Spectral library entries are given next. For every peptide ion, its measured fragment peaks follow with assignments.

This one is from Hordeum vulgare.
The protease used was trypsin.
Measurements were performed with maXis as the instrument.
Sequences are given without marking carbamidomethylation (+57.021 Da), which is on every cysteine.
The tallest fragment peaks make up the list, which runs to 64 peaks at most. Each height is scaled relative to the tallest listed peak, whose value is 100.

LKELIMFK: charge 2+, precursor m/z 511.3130
258.149:13% 261.094:14% 270.153:10% 272.173:38% 275.167:22% 278.115:16%
280.087:10% 280.139:14% 286.149:24% 292.164:9% 294.183:100% [y_2] 296.128:10%
303.174:11% 329.169:11% 338.163:22% 338.210:32% [internal ELI-H2O] 345.178:19% 353.216:16%
356.221:50% [internal ELI] 358.222:13% 360.165:10% 360.218:11% 362.185:12% 371.232:44% [b_3]
372.128:10% 374.176:22% 375.199:10% 391.200:17% 393.254:13% 398.121:13%
399.224:9% 408.159:14% 408.184:11% 425.225:87% [y_3] 428.219:12% 442.281:53%
447.145:9% 458.265:21% 459.295:10% 466.282:10% 468.263:9% 471.225:11%
484.315:22% [b_4] 487.274:14% 514.275:11% 521.242:11% 532.324:9% 538.310:32% [y_4]
546.298:18% 557.309:34% 576.302:14% 589.311:9% 597.351:12% 615.361:18%
651.396:34% [y_5] 676.366:10% 685.403:21% 762.429:24% [y_6-H2O] 780.438:65% [y_6] 788.414:11%
809.468:24% 848.467:10% 880.512:15% 908.536:13% [y_7]
P(correct): 0.99

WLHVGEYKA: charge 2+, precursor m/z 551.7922
251.152:10% 255.153:9% 260.135:11% 272.176:49% [a_2] 274.189:9% 275.166:11%
276.149:10% 279.147:11% 283.150:10% 286.141:19% [internal VGE] 292.166:29% 293.116:10%
310.178:10% 310.207:13% 320.175:11% 322.188:10% 331.222:9% 340.061:11%
350.136:21% [internal GEY] 350.222:12% [internal LHV] 353.194:9% 360.199:12% 378.213:11% 381.216:35% [y_3]
383.160:11% 384.269:12% 395.203:11% 405.184:17% 410.244:10% 419.221:22% [b_3-H2O]
420.204:20% 423.201:51% [internal HVGE] 428.253:15% 433.265:9% 437.231:100% [b_3] 441.232:17%
449.205:15% [internal VGEY] 455.195:10% 458.750:10% [y_8++] 478.212:13% 485.226:12% 491.240:11%
491.284:9% 506.256:17% 508.302:12% [a_4] 512.226:11% 536.301:35% [b_4] 542.271:14%
558.271:15% 567.281:58% [y_5] 576.296:12% 580.295:12% 586.270:44% 590.362:10%
666.346:36% [y_6] 677.345:10% 694.361:11% 706.343:11% 714.362:17% 722.369:29% [b_6]
803.408:42% [y_7] 840.456:11% 857.434:14% 916.492:10% [y_8]
P(correct): 0.99